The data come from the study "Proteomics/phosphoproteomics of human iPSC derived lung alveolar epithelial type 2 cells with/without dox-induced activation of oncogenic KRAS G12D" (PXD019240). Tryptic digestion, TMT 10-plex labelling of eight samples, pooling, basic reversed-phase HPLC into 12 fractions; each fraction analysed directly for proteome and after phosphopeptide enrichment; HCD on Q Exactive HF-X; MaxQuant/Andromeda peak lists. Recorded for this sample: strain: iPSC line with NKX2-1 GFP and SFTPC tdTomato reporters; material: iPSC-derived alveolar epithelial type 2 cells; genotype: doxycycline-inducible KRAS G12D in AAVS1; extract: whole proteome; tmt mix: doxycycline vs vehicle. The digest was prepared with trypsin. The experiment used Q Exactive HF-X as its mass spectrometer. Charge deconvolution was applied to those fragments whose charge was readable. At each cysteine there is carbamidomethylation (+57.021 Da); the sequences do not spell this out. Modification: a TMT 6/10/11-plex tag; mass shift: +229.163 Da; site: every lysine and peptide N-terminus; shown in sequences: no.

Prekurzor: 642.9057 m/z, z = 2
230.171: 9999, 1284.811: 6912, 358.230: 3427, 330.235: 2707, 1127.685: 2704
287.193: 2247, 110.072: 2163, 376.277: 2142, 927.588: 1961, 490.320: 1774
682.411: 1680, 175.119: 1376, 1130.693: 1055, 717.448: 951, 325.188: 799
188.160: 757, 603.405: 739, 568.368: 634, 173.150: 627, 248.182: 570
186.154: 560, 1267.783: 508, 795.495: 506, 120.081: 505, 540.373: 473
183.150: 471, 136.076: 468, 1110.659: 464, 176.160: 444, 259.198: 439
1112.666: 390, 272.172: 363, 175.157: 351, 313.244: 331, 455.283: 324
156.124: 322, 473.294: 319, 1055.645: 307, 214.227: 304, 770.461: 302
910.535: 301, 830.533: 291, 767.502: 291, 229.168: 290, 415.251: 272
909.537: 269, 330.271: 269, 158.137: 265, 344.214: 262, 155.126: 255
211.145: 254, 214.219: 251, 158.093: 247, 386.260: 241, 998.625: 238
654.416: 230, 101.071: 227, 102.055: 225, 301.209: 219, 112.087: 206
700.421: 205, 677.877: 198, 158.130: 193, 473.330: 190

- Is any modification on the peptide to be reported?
  Negative.

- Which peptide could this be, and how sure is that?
  GAPLNINK [confident]

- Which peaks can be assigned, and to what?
  230.171 whole tag | 1284.811 precursor | 358.230 b_2 | 330.235 a_2 | 287.193 b_1 | 376.277 y_1 | 927.588 y_6 | 490.320 y_2 | 682.411 b_5 | 717.448 y_4 | 325.188 int(PLN) | 603.405 y_3 | 568.368 b_4 | 795.495 b_6 | 540.373 a_4 | 259.198 a_1 | 455.283 b_3 | 473.294 y_2-17 | 910.535 b_7 13C | 830.533 y_5 | 767.502 a_6 | 909.537 b_7 | 998.625 y_7 | 654.416 a_5 | 700.421 y_4-17

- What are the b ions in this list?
  b1, b2, b3, b4, b5, b6 and b7.

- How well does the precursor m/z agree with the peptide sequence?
  A theoretical m/z of 642.9056 puts the error at +0.1 ppm.

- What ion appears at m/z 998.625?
  m/z 998.625 corresponds to y_7, i.e. the last 7 residues (APLNINK), charge 1+.

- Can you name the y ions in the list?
  y1, y2, y3, y4, y5, y6 and y7.